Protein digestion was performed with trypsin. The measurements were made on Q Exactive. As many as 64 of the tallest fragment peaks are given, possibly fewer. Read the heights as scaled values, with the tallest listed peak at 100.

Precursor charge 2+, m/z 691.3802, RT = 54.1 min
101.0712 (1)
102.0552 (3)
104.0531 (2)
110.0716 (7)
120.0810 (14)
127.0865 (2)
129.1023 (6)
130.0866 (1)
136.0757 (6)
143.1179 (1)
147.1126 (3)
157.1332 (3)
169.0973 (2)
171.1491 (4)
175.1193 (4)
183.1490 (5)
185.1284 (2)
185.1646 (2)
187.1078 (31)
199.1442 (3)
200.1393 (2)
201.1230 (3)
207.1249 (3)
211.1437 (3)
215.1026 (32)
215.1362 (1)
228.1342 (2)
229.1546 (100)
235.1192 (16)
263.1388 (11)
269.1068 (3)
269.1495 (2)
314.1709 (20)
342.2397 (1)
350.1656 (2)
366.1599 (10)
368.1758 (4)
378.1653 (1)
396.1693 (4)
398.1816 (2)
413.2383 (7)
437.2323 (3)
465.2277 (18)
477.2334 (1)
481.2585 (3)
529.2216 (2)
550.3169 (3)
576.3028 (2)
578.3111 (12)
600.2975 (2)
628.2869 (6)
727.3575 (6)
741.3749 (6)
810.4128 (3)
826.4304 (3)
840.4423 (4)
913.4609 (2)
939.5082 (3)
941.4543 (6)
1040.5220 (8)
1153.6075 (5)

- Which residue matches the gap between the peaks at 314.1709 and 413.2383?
  A difference of 99.0674 is observed; it matches valine (V), residue mass 99.0684.

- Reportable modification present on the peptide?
  No modifications to list.

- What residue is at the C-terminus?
  Leucine or isoleucine (L/I).

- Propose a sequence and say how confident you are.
  DVVVYPHMVIPL [99%]

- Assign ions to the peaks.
  y2 (229.15); y3 (342.24); b2 (215.10); b3 (314.17); b4 (413.24); b5 (576.30); b7 (810.41); b8 (941.45); b9 (1040.52); b10 (1153.61); y2-H2O (211.14); a2 (187.11); a8 (913.46); int VV-CO (171.15); int VV (199.14); int PH-CO (207.12); int PH (235.12); int VY (263.14); int HM (269.11); int PHM (366.16); int HMV (368.18); int YPH (398.18); int PHMV (465.23); int HMVI (481.26); int YPHM (529.22); int PHMVI (578.31); imm. M (104.05); imm. H (110.07); imm. Y (136.08)

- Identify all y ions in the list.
  y2 and y3.

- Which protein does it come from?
  Lon protease (lon, A0A2T9Q8D3), residues 18 to 29 (shared; other genes: 1).

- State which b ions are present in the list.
  b2, b3, b4, b5, b7, b8, b9 and b10.